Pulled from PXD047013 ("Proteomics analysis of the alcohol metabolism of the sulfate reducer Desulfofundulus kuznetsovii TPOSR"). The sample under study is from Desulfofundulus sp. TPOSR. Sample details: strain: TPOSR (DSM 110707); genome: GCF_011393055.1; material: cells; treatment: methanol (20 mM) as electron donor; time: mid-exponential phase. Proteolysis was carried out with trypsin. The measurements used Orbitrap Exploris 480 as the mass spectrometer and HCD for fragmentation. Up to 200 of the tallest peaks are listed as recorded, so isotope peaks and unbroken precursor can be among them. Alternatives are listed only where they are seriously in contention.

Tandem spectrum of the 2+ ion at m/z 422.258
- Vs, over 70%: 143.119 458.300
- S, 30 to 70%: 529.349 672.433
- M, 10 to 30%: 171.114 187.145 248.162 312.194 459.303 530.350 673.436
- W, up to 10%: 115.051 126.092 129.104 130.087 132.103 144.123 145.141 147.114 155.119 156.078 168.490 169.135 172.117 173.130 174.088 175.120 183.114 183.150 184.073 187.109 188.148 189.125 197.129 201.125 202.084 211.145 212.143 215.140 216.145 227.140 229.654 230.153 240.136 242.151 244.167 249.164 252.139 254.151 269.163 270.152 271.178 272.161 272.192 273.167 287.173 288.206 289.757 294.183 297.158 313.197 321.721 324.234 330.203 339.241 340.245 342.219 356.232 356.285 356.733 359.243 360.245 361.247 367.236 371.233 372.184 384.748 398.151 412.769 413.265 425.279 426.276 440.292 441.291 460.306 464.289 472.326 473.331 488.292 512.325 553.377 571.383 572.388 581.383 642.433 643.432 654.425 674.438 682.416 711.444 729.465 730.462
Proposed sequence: GGSLGLALR
Match confidence: 99%
Other contenders: -
Formula: C36H66N12O11; Matched intensity: 22%; Cleavages seen: 7 of 8; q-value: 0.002; Neutral mass: 842.501 Da; Residues the ladder does not order: none
Fragment assignments: 115.051 b2, 174.088 a3, 175.120 y1, 184.073 b3-H2O, 202.084 b3, 242.151 int(GLA), 271.178 y2-NH3, 288.206 y2, 297.158 b4-H2O, 321.721 y6++, 342.219 y3-NH3, 356.232 y7-H2O++, 356.733 y7-H2O++ M+1, 359.243 y3, 360.245 y3 M+1, 371.233 int(SLGL), 472.326 y4, 473.331 y4 M+1, 512.325 y5-NH3, 529.349 y5, 530.350 y5 M+1, 642.433 y6, 643.432 y6 M+1, 729.465 y7, 730.462 y7 M+1